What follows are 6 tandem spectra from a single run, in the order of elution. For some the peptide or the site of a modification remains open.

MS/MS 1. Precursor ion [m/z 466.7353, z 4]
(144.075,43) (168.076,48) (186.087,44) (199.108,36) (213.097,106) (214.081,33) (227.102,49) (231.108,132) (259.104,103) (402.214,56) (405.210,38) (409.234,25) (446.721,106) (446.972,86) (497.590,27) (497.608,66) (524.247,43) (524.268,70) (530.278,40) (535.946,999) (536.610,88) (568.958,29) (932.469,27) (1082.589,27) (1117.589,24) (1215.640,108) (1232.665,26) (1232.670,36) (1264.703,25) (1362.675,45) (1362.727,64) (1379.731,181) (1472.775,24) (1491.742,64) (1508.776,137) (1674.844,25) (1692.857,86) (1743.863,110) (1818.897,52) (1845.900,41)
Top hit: none found

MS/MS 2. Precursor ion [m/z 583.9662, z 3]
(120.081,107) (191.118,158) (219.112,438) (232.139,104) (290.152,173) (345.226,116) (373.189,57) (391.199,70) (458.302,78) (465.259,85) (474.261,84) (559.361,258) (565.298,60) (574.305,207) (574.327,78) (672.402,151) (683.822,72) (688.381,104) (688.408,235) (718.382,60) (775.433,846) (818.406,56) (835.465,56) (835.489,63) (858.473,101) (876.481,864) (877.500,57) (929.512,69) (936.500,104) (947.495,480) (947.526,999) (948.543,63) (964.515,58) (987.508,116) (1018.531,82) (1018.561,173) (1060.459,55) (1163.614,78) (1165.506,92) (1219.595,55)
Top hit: none found

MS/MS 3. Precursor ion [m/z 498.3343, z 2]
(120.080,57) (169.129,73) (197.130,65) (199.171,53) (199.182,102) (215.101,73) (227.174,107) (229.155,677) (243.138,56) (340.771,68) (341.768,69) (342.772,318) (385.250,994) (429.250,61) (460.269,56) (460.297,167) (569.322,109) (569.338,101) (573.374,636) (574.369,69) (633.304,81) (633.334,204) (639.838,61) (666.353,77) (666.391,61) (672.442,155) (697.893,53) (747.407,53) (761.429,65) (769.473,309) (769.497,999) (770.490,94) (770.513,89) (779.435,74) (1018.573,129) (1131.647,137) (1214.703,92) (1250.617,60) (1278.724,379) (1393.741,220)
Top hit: ILPVITIAR 0.80
Assignments:
m/z 197.130: internal PV
m/z 199.182: a2
m/z 227.174: b2
m/z 385.250: y7++
m/z 460.297: y4
m/z 573.374: y5
m/z 672.442: y6
m/z 769.497: y7

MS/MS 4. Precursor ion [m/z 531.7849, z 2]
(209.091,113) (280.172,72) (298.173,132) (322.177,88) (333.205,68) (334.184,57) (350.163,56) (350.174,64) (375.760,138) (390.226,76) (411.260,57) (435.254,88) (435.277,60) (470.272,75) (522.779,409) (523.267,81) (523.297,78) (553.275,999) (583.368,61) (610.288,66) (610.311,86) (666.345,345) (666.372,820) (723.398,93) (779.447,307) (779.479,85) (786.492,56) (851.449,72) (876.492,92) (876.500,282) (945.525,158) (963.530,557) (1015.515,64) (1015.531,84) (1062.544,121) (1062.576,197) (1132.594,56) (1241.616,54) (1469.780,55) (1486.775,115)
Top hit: ADPILMFQK 0.35; alternatively ADPLIMFQK 0.35
Leucine and isoleucine cannot be told apart here.
Assignments for the first candidate:
m/z 390.226: y6++
m/z 522.779: precursor-H2O++
m/z 523.267: precursor-NH3++
m/z 553.275: y4
m/z 666.372: y5
m/z 779.447: y6
m/z 876.500: y7

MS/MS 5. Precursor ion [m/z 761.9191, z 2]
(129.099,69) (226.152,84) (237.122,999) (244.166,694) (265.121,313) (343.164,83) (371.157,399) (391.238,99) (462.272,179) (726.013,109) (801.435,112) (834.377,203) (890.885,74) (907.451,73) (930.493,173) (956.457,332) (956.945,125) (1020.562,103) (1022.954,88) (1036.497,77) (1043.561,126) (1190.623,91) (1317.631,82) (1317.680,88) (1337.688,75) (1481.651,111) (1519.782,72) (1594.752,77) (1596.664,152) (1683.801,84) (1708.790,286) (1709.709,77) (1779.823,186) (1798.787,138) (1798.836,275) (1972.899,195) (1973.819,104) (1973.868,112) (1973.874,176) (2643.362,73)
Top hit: GKFFLEGLQDLQK 0.90
Formula: C71H111N17O20 | Matched intensity: 9% | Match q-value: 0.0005
Assignments:
m/z 129.099: y1-H2O
m/z 801.435: y7
m/z 930.493: y8
m/z 1043.561: y9
m/z 1190.623: y10
m/z 1337.688: y11

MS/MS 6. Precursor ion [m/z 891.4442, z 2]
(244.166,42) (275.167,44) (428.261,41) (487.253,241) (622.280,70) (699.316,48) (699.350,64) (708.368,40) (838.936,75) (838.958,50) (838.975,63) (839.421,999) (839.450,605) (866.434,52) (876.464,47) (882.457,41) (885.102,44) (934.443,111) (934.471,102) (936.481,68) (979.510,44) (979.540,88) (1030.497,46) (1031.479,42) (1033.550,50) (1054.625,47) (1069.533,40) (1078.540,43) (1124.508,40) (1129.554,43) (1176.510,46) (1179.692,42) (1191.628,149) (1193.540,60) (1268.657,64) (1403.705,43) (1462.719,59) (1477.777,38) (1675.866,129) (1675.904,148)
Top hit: unassigned

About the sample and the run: Digest: trypsin. For these measurements the instrument was Q Exactive HF.